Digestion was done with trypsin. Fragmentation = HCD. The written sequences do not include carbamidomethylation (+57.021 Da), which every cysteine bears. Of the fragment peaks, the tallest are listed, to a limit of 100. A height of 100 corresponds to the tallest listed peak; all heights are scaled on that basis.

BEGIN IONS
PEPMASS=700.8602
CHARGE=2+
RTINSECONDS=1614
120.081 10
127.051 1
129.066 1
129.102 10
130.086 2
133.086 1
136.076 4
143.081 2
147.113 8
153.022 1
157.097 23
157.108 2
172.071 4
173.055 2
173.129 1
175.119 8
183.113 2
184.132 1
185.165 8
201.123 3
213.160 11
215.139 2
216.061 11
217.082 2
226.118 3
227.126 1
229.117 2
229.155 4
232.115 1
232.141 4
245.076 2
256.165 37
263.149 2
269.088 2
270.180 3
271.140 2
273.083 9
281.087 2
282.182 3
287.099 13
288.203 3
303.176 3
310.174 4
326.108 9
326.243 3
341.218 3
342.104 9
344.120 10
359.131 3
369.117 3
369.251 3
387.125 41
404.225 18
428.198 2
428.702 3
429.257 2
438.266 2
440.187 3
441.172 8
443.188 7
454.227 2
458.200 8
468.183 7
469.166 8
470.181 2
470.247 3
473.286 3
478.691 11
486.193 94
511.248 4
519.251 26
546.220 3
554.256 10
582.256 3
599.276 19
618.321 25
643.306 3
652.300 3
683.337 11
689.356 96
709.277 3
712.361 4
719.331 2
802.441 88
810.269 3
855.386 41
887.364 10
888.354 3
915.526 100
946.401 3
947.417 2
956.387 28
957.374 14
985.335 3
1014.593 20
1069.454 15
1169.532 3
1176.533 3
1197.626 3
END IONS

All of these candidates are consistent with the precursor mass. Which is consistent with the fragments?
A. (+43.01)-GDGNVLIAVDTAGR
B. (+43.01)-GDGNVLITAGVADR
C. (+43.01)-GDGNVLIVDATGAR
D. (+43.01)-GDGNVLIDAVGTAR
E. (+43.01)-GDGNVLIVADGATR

Candidate A. How many b and y ions match? 16 for A, 11 for B, 13 for C, 12 for D and 13 for E.

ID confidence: 0.99
Labelled peaks:
129.066 → int. AG
157.108 → y1-H2O
172.071 → int. GN
173.055 → int. DG
175.119 → y1
185.165 → int. VL-CO
213.160 → int. VL
216.061 → b2
217.082 → int. DT
232.141 → y2
271.140 → int. GNV
273.083 → b3
287.099 → int. DGN
303.176 → y3
326.243 → int. VLI
359.131 → a4
369.117 → b4-H2O
387.125 → b4
404.225 → y4
458.200 → a5
468.183 → b5-H2O
469.166 → b5-NH3
486.193 → b5
519.251 → y5
582.256 → b6-NH3
599.276 → b6
618.321 → y6
689.356 → y7
712.361 → b7
802.441 → y8
915.526 → y9
1014.593 → y10